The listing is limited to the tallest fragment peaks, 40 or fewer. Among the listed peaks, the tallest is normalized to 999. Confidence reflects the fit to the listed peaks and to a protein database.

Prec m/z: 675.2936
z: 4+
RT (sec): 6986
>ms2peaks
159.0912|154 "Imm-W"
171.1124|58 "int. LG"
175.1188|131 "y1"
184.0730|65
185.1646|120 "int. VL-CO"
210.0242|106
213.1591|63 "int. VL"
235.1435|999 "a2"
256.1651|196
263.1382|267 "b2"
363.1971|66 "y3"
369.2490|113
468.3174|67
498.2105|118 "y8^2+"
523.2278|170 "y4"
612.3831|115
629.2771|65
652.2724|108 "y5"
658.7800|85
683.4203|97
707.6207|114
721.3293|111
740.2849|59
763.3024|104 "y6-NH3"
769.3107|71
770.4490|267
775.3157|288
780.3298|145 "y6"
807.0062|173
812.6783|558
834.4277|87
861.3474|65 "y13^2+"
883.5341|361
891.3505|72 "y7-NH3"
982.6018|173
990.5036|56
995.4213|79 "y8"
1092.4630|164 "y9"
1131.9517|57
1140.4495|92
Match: YVLGEQTWIEYWPSQQEC(+57.02)TSR plus a calcium ion in place of two protons (+37.947 Da), site not determined, low

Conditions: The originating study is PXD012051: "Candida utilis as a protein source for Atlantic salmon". Sample source (organism): Salmo salar. Plasma diluted to 40 µg protein, in-solution trypsin digestion, ZipTip C18 cleanup; nanoLC on 50 cm Acclaim PepMap C18 coupled to Q Exactive, DDA top-10 HCD, label-free MS1 quantification with MaxQuant. Recorded for this sample: material: blood plasma. Protein cleavage by trypsin. Spectra were acquired on Q Exactive.